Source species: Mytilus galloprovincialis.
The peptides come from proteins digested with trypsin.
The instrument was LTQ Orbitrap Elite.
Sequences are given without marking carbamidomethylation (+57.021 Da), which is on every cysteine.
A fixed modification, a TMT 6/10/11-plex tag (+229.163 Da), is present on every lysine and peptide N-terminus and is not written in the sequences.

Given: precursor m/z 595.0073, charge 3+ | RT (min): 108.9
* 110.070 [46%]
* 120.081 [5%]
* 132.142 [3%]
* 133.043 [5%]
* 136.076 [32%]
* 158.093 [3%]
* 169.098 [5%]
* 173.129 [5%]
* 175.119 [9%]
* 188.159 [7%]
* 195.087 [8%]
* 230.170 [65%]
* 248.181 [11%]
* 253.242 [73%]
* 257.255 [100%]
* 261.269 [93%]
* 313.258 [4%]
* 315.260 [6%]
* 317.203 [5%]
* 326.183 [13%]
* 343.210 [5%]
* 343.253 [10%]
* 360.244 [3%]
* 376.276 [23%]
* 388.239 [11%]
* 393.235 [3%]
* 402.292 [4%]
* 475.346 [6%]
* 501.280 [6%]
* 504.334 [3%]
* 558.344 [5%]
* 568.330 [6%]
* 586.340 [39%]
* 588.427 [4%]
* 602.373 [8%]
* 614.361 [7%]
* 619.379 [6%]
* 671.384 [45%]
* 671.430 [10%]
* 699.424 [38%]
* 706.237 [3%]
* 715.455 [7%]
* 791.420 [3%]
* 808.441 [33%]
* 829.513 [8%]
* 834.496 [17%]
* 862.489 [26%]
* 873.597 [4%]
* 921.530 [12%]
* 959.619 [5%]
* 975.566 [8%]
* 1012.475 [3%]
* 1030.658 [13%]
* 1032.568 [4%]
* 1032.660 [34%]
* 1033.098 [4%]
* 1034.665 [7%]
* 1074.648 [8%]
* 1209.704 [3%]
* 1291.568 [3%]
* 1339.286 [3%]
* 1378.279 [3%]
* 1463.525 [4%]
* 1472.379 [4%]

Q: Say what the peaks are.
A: immonium H at 110.07 | immonium Y at 136.08 | y(1)-NH3 at 158.09 | y(1) at 175.12 | intact tag at 230.17 | y(3)-NH3 at 326.18 | y(3) at 343.21 | a(2) at 360.24 | b(2) at 388.24 | y(5) at 501.28 | a(4) at 558.34 | b(4)-H2O at 568.33 | b(4) at 586.34 | y(6) at 614.36 | y(7) at 671.38 | a(5) at 671.43 | b(5) at 699.42 | y(8)-NH3 at 791.42 | y(8) at 808.44 | a(6) at 834.50 | b(6) at 862.49 | y(9) at 921.53 | b(7) at 975.57

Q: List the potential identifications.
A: GTPTLYIHGLSAPAR
P(correct): 99%

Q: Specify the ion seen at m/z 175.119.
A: Peak m/z 175.119 -> y(1): the last residue (R), charge 1+.

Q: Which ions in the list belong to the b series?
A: b2, b4, b5, b6 and b7.